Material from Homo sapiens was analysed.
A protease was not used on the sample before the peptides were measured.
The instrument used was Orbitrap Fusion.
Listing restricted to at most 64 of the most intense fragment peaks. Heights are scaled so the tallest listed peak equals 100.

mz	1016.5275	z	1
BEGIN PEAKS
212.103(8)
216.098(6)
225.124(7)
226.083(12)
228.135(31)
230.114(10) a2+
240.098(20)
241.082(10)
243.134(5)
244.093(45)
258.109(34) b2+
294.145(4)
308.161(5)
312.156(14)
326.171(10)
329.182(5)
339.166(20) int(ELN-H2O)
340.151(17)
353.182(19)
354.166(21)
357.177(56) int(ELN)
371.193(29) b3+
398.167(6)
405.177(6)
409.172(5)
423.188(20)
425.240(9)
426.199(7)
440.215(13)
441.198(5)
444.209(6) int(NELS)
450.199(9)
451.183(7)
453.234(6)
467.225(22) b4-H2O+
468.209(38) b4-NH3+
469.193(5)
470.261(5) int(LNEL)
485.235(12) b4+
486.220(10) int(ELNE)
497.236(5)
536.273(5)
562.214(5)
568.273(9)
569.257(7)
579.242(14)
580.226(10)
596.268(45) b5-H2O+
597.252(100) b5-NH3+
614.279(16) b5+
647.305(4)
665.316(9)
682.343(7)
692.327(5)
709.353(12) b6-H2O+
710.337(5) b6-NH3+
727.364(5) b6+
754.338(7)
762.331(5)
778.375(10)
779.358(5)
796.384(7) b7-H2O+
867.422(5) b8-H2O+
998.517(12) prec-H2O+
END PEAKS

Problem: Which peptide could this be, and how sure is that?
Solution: QELNELSAI, confident

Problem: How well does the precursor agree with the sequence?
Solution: Calculation gives m/z 1016.5259, hence an error of +1.6 ppm.

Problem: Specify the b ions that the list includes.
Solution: b2, b3, b4, b5 and b6.